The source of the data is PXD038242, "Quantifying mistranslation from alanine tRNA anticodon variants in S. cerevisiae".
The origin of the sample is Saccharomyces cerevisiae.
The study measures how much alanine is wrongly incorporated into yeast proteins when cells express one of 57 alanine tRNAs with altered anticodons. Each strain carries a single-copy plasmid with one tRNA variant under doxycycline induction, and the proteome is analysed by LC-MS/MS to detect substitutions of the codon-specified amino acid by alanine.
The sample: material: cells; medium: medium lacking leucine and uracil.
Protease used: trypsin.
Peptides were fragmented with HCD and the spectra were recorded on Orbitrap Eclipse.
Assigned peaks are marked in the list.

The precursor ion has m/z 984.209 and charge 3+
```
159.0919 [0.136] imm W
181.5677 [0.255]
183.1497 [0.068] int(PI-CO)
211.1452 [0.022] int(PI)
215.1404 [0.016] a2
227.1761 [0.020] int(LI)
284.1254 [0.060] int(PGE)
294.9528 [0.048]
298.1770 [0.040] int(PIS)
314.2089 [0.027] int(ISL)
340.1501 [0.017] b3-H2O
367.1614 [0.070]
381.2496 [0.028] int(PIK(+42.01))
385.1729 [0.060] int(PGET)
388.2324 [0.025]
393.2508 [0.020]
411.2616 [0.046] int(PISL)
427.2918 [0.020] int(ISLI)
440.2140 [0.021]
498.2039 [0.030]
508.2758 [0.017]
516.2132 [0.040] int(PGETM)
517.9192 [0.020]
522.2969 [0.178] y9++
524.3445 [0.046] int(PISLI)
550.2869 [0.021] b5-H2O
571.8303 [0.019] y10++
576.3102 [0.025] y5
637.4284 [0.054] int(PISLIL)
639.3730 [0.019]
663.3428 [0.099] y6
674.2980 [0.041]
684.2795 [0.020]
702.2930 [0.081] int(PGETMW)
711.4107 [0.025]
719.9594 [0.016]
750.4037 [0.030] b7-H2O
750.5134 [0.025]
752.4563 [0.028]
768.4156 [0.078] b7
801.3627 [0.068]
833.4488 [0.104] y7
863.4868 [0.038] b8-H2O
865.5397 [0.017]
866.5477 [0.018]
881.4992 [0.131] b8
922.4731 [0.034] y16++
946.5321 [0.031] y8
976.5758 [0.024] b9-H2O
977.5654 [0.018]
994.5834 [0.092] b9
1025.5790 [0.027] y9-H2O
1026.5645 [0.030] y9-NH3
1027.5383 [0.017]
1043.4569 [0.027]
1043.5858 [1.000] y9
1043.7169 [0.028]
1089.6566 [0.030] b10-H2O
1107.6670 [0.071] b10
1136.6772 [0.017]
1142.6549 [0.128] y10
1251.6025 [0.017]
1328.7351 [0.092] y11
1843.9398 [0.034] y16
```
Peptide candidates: {"ELDPISLILIPGETMWVPIK(+42.01)SSK(+42.01)SGR": "possible, 40%"}
Precursor neutral mass: 2949.605 Da